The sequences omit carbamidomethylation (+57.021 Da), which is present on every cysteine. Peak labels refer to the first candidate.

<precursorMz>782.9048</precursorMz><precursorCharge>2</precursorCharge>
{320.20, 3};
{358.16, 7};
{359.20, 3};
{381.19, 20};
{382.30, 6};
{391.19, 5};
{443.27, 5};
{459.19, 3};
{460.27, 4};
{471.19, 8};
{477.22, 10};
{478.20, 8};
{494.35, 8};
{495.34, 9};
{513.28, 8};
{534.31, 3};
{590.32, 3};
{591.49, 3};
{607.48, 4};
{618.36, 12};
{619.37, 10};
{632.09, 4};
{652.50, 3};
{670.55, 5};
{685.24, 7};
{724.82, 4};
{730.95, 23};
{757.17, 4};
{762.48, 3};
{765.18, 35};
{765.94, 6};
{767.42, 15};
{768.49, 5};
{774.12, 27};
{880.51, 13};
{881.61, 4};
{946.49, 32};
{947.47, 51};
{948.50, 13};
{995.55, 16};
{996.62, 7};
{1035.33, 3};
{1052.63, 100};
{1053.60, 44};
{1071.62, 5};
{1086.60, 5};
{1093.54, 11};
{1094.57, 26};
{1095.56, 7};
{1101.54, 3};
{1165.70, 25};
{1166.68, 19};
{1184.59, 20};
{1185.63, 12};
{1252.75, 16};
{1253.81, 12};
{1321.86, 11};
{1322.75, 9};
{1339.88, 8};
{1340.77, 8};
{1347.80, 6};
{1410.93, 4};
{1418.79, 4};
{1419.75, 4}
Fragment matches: y3 (381.19); y4-NH3 (477.22); y4 (494.35); b6-H2O (495.34); b6 (513.28); y5-NH3 (590.32); y5 (607.48); y12++ (670.55); b8 (685.24); y6 (767.42); y6 13C (768.49); p-H2O++ (774.12); y7 (880.51); y7 13C (881.61); y8 (995.55); y8 13C (996.62); y9 (1052.63); y9 13C (1053.60); b11 (1071.62); y10 (1165.70); y10 13C (1166.68); b12 (1184.59); b12 13C (1185.63); y11 (1252.75); y11 13C (1253.81); b13 (1347.80); b14 (1418.79); b14 13C (1419.75)
Peptide matches:
* GPASSIGDLCLIYAK (99%)
Precursor mass error: -1.0 ppm
Matched intensity: 55%
Bonds covered: 12 of 14
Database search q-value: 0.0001
Source protein: Flagellum-specific ATP synthase (fliI, P23445)
Residues whose order the peaks leave open: G1-A3

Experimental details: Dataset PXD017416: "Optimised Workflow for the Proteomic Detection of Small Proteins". Sample organism: Bacillus subtilis subsp. subtilis str. 168. The sample: strain: 168 trp+; material: cells; extract: trypsin digest; method: LTQ Orbitrap Elite, CID. Digestion was done with trypsin. Fragmentation method: CID. Fragment m/z values are accurate only to about 0.5.